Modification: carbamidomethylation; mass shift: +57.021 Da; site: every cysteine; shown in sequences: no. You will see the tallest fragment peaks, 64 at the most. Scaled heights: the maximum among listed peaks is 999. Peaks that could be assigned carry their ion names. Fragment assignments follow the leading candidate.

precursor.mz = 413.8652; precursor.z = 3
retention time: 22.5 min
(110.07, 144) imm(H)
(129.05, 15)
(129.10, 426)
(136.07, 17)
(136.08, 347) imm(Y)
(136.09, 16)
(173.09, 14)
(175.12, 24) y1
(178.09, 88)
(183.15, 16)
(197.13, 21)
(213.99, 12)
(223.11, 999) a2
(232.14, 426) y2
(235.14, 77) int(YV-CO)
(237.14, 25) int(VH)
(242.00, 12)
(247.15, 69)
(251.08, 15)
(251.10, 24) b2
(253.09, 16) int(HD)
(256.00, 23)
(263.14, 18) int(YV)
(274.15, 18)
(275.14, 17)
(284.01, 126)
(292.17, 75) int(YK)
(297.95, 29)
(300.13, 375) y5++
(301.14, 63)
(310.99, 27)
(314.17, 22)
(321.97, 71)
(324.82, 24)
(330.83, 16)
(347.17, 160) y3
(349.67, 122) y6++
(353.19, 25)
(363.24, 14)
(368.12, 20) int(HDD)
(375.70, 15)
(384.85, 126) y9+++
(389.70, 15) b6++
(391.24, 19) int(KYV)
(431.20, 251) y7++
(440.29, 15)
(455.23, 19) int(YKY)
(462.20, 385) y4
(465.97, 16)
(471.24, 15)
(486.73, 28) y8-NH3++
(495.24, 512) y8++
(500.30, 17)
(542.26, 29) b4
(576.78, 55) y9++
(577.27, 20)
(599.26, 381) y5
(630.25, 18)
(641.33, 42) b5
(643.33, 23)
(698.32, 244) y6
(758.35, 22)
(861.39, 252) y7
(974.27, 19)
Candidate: SYKYVHDDGR
Reliability: 99%
Runners-up: none found
PTMs: none
Elemental formula: C54H78N16O18
Precursor mass error: +4.6 ppm
Share of listed intensity explained: 79%
Neutral mass: 1238.574 Da

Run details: Sample: Homo sapiens. Note that fragmentation was by HCD.